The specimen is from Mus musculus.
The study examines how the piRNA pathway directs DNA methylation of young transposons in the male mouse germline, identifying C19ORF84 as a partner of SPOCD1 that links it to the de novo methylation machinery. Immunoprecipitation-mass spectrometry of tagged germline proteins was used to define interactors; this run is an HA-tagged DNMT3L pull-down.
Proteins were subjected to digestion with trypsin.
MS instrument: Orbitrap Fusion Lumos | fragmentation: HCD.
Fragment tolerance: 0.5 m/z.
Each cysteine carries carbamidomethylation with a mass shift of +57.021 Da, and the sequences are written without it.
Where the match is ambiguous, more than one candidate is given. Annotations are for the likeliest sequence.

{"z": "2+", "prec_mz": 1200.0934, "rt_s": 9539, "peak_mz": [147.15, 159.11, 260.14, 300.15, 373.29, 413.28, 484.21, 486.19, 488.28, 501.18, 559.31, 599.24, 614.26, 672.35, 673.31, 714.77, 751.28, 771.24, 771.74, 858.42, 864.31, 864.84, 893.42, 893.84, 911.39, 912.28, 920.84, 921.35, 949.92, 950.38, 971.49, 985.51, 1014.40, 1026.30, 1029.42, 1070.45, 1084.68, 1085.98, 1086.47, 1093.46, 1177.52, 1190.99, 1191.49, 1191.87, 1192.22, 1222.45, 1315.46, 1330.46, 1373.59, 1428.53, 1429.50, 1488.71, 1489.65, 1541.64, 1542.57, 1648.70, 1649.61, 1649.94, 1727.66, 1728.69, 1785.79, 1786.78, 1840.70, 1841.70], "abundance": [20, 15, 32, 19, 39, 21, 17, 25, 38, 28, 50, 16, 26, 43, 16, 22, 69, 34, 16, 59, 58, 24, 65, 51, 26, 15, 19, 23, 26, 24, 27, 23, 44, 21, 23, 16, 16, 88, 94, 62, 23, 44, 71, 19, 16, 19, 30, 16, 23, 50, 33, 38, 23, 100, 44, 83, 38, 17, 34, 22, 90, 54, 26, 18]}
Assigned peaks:
  1541.64 b(13)+
  1086.47 y(18)++
  1785.79 y(14)+
  1648.70 y(13)+
  1191.49 prec-H2O++
  751.28 b(7)+
  858.42 y(7)+
  864.31 b(14)++
  1786.78 y(14)+ isotope
  893.84 y(14)++
  559.31 y(5)+
  1428.53 b(12)+
  1542.57 b(13)+ isotope
  672.35 y(6)+
  373.29 y(3)+
  488.28 y(4)+
  1649.61 y(13)+ isotope
  1488.71 y(12)+
  1727.66 b(14)+
  771.24 b(13)++
  1429.50 b(12)+ isotope
  260.14 y(2)+
  1315.46 b(11)+
  501.18 b(5)+
  971.49 y(8)+
  1840.70 b(15)+
  614.26 b(6)+
  911.39 b(8)+
  949.92 y(15)++
  1373.59 y(11)+
  1489.65 y(12)+ isotope
  985.51 y(16)++
  1728.69 b(14)+ isotope
  714.77 b(12)++
  1026.30 b(9)+
  147.15 y(1)+
  920.84 b(15)++
  1841.70 b(15)+ isotope
  484.21 b(5)-NH3+
  673.31 y(6)+ isotope
  1070.45 b(18)++
  1084.68 y(9)+
  159.11 Imm-W
  912.28 b(8)+ isotope
Peptide: LDSNALHCDCEILWLADLLK [0.99]
Matched intensity: 74%
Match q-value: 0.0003
Taxon: Mus musculus
Measured neutral mass: 2398.172 Da
Stretches of unproven order: L1-D2, S3-N4, C10-E11